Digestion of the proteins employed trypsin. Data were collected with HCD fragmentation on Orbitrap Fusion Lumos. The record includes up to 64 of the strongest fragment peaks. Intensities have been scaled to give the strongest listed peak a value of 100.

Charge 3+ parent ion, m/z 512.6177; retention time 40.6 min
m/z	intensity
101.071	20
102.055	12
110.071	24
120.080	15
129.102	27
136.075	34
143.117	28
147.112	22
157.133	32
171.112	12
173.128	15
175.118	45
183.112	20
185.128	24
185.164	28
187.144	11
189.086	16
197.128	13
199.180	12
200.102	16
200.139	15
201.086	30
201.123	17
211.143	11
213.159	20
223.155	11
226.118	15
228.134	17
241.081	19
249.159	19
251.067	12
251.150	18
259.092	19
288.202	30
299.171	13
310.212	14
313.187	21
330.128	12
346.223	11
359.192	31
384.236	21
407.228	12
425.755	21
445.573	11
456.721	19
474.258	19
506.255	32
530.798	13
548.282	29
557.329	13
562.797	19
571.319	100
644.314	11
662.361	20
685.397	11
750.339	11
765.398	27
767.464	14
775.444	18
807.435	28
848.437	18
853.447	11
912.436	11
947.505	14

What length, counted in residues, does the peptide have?
It has 14 residues.

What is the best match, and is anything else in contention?
LAQVIVM(ox)GHPGEIR 0.99

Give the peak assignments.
{"y5": 571.319, "y1": 175.118, "y9(2+)": 506.255, "a2": 157.133, "y2": 288.202, "y7": 765.398, "b2": 185.128, "imm H": 110.071, "b3": 313.187, "imm Q": 101.071, "y9-64(2+)": 474.258, "y10(2+)": 562.797, "y8(2+)": 456.721, "y8-64": 848.437, "b9-18": 947.505, "y10-64(2+)": 530.798, "int. AQV": 299.171, "imm E": 102.055, "y8": 912.436}